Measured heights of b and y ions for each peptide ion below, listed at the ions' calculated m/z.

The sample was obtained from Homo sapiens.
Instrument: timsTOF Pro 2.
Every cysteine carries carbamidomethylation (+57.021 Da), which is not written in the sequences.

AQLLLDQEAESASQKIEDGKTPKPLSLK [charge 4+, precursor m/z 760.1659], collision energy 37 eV
200.103 42 b2
260.197 28 y2
313.187 58 b3
347.229 52 y3
426.271 80 b4
442.284 11 y8 2+
534.842 67 y10 2+
539.355 45 b5
557.366 63 y5
592.356 36 y11 2+
685.461 13 y6
777.467 29 y14 2+
782.513 63 y7
883.561 22 y8
885.012 100 y16 2+
920.531 67 y17 2+
964.047 60 y18 2+
1028.568 31 y19 2+
1064.086 70 y20 2+
1128.608 45 y21 2+
1192.637 16 y22 2+
1250.151 42 y23 2+
1306.693 24 y24 2+
1363.234 10 y25 2+
1425.831 14 y13

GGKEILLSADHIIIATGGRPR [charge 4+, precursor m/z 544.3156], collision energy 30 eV
243.140 55 b5 2+
272.172 32 y2
356.224 46 b7 2+
372.188 41 b4
414.246 34 y8 2+
470.788 100 y9 2+
485.272 10 b5
527.330 33 y10 2+
542.316 27 y5
595.859 9 y11 2+
598.356 30 b6
643.363 40 y6
653.373 40 y12 2+
688.891 22 y13 2+
714.401 47 y7
732.408 94 y14 2+
766.446 8 b15 2+
788.950 56 y15 2+
798.472 38 b8
827.485 55 y8
845.480 42 b17 2+
845.492 20 y16 2+
940.569 32 y9

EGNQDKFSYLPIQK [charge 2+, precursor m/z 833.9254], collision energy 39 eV
388.255 37 y3
485.308 100 y4
544.200 19 b5
598.392 33 y5
819.363 20 b7
848.488 18 y7
906.395 20 b8
995.556 17 y8
1069.458 28 b9
1123.651 9 y9
1182.543 64 b10
1238.678 26 y10
1392.679 28 b12

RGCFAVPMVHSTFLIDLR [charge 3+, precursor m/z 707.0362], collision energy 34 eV
288.203 100 y2
346.171 17 b6 2+
394.697 27 b7 2+
403.230 8 y3
509.752 40 b9 2+
516.314 35 y4
521.229 9 b4
551.306 17 y9 2+
578.281 16 b10 2+
592.266 11 b5
600.840 17 y10 2+
621.797 35 b11 2+
629.398 5 y5
672.321 5 b12 2+
691.334 28 b6
714.887 24 y12 2+
776.466 10 y6
788.387 12 b7
802.397 5 b14 2+
877.514 15 y7
916.453 22 b16 2+
919.428 18 b8
953.489 6 y16 2+
964.546 30 y8
1018.496 42 b9
1101.605 29 y9
1200.674 18 y10
1331.714 26 y11

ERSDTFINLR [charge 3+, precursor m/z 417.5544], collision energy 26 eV
286.151 24 b2
288.203 34 y2
373.183 16 b3
402.246 26 y3
488.210 35 b4
515.330 59 y4
589.258 28 b5
662.398 7 y5
736.326 100 b6
849.410 6 b7

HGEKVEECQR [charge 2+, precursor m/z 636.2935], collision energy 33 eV
452.225 100 b4
463.208 54 y3
820.362 90 y6
948.457 56 y7
1077.499 27 y8

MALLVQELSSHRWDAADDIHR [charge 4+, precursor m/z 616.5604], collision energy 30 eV
203.085 39 b2
316.169 19 b3
425.262 46 y3
540.289 41 y4
655.316 18 y5
726.353 19 y6
739.848 25 y12 2+
783.364 100 y13 2+
785.423 10 b7
797.390 17 y7
839.906 31 y14 2+
904.427 20 y15 2+
912.417 33 y8
968.456 42 y16 2+
1017.991 17 y17 2+
1019.986 29 b18 2+
1074.533 27 y18 2+

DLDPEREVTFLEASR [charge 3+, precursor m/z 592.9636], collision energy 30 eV
333.188 74 y3
344.145 77 b3
462.231 37 y4
575.315 48 y5
604.325 24 y10 2+
717.373 86 y12 2+
722.383 100 y6
726.342 81 b6
758.370 22 b13 2+
774.886 44 y13 2+
823.431 36 y7
855.384 22 b7
954.453 22 b8
1051.542 31 y9
1055.500 11 b9

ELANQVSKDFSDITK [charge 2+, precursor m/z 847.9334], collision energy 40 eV
428.214 100 b4
710.372 100 y6
742.373 77 b7
825.399 90 y7
1040.526 21 y9
1139.594 52 y10

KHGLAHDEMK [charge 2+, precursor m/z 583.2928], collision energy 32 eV
278.153 80 y2
407.196 17 y3
522.223 47 y4
659.282 39 y5
730.319 95 y6
843.403 16 y7
900.424 100 y8
1037.483 16 y9

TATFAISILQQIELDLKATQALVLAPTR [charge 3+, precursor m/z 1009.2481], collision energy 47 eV
444.257 92 y4
492.245 50 b5
557.341 52 y5
840.530 54 y8
1111.149 46 y20 2+
1211.207 100 y22 2+
1303.268 88 y24 2+
1381.853 29 y13

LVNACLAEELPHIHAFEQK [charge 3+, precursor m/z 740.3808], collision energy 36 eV
275.171 35 y2
327.203 27 b3
380.193 82 y6 2+
398.240 40 b4
404.214 71 y3
505.264 13 y8 2+
551.282 18 y4
553.791 100 y9 2+
558.270 12 b5
610.333 68 y10 2+
622.320 79 y5
674.854 48 y11 2+
730.882 79 b13 2+
739.375 61 y12 2+
759.378 37 y6
774.894 90 y13 2+
831.436 63 y14 2+
872.462 83 y7
911.451 75 y15 2+
946.970 80 y16 2+
1000.477 50 b9
1003.991 90 y17 2+
1009.521 12 y8
1053.526 27 y18 2+
1106.574 44 y9
1219.658 61 y10
1348.701 12 y11
1477.743 12 y12
1548.781 29 y13

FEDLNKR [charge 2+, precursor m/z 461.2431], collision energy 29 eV
277.118 9 b2
303.214 6 y2
392.145 8 b3
417.257 18 y3
530.341 50 y4
645.368 100 y5
774.410 31 y6

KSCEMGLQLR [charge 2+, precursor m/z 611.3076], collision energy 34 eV
376.165 43 b3
416.262 100 y3
586.367 80 y5
717.408 49 y6
846.450 20 y7
934.412 98 b8
1006.481 59 y8
1093.513 78 y9